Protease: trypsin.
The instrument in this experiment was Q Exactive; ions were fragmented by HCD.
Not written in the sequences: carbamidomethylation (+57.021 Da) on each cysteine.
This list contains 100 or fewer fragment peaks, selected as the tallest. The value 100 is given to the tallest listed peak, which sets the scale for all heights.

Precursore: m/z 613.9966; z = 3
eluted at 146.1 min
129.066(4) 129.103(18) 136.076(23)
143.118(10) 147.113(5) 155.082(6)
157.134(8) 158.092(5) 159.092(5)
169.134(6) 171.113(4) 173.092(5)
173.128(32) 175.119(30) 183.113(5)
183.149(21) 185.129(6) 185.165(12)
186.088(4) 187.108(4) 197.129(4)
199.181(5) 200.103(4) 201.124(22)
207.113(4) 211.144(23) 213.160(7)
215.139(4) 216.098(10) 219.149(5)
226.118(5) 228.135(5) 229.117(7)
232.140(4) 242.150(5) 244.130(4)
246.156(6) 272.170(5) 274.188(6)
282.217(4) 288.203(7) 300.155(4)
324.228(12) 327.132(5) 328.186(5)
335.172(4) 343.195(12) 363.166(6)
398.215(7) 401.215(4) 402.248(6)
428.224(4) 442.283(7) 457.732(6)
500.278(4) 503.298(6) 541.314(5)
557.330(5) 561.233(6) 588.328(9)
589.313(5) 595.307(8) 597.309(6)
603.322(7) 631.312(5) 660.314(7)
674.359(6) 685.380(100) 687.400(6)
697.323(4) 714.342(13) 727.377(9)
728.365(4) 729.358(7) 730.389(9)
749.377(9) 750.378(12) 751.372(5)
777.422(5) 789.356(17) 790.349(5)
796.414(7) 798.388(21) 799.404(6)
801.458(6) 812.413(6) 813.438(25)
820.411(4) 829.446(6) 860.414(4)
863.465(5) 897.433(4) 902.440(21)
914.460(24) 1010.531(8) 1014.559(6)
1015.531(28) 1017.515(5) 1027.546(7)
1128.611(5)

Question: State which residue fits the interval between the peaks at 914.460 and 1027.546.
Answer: Taking the difference yields 113.086, in agreement with leucine or isoleucine (L/I), residue mass 113.084.

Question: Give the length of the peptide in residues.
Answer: 15 residues long.

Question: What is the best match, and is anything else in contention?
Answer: SLDKLQNDIQPWQVR
Reliability: 99%

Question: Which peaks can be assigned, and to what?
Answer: 158.09: y1-NH3, 159.09: W immonium, 173.13: a2, 175.12: y1, 183.11: b2-H2O, 201.12: b2, 274.19: y2, 343.20: b6^2, 402.25: y3, 457.73: b8^2, 557.33: b5, 588.33: y4, 796.41: y6-NH3, 813.44: y6, 897.43: b8-NH3, 914.46: b8, 1027.55: b9

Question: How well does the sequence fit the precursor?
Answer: The calculated m/z is 613.9952, so the error is +2.2 ppm.

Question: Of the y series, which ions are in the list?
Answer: y1, y2, y3, y4 and y6.